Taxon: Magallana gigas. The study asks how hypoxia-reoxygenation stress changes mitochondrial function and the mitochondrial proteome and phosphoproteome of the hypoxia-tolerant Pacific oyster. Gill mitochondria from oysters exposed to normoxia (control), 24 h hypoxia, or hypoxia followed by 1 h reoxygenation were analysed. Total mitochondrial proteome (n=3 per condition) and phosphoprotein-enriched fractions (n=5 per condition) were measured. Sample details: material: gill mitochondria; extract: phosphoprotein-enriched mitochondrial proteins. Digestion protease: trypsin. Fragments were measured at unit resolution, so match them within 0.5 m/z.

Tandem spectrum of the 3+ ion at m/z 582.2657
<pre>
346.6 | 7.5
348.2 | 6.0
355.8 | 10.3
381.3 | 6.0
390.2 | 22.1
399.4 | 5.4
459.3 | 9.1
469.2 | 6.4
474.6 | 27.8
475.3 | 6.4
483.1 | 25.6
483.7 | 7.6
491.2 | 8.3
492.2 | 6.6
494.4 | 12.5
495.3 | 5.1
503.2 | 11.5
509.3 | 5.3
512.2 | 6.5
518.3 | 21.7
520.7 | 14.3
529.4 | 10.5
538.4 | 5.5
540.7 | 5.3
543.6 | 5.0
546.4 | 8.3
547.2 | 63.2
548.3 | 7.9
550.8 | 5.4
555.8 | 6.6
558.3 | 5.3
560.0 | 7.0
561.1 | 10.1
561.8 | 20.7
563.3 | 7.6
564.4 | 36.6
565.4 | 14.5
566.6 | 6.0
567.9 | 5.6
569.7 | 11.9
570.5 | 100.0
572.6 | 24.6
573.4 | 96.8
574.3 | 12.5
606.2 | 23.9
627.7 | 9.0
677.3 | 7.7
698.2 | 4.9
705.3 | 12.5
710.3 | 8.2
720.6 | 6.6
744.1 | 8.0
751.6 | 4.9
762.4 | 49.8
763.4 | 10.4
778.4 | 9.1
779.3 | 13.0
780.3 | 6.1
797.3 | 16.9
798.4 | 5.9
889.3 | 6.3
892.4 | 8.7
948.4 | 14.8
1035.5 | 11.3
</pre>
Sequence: HATANNTSWGVDGETGK (prob. 99%)
PTMs: none
Molecular formula: C72H109N23O28
Cleavages seen: 6 of 16
Precursor neutral mass: 1743.775 Da
Order not shown by the fragments: H1-T7, G13-K17
Fragment annotation:
<pre>
346.6 | 7.5 "unknown"
348.2 | 6.0 "unknown"
355.8 | 10.3 "b7 2+"
381.3 | 6.0 "unknown"
390.2 | 22.1 "b8-H2O 2+"
399.4 | 5.4 "b8 2+"
459.3 | 9.1 "unknown"
469.2 | 6.4 "unknown"
474.6 | 27.8 "y9 2+"
475.3 | 6.4 "unknown"
483.1 | 25.6 "unknown"
483.7 | 7.6 "unknown"
491.2 | 8.3 "y5"
492.2 | 6.6 "unknown"
494.4 | 12.5 "unknown"
495.3 | 5.1 "unknown"
503.2 | 11.5 "unknown"
509.3 | 5.3 "unknown"
512.2 | 6.5 "unknown"
518.3 | 21.7 "y10 2+"
520.7 | 14.3 "b10 2+"
529.4 | 10.5 "unknown"
538.4 | 5.5 "unknown"
540.7 | 5.3 "unknown"
543.6 | 5.0 "unknown"
546.4 | 8.3 "unknown"
547.2 | 63.2 "unknown"
548.3 | 7.9 "unknown"
550.8 | 5.4 "unknown"
555.8 | 6.6 "unknown"
558.3 | 5.3 "unknown"
560.0 | 7.0 "unknown"
561.1 | 10.1 "unknown"
561.8 | 20.7 "unknown"
563.3 | 7.6 "unknown"
564.4 | 36.6 "unknown"
565.4 | 14.5 "unknown"
566.6 | 6.0 "unknown"
567.9 | 5.6 "unknown"
569.7 | 11.9 "unknown"
570.5 | 100.0 "b11 2+"
572.6 | 24.6 "unknown"
573.4 | 96.8 "unknown"
574.3 | 12.5 "unknown"
606.2 | 23.9 "y6"
627.7 | 9.0 "b12 2+"
677.3 | 7.7 "unknown"
698.2 | 4.9 "unknown"
705.3 | 12.5 "y7"
710.3 | 8.2 "b7"
720.6 | 6.6 "unknown"
744.1 | 8.0 "unknown"
751.6 | 4.9 "unknown"
762.4 | 49.8 "y8"
763.4 | 10.4 "y8 iso1"
778.4 | 9.1 "unknown"
779.3 | 13.0 "b8-H2O"
780.3 | 6.1 "b8-H2O iso1"
797.3 | 16.9 "b8"
798.4 | 5.9 "b8 iso1"
889.3 | 6.3 "unknown"
892.4 | 8.7 "unknown"
948.4 | 14.8 "y9"
1035.5 | 11.3 "y10"
</pre>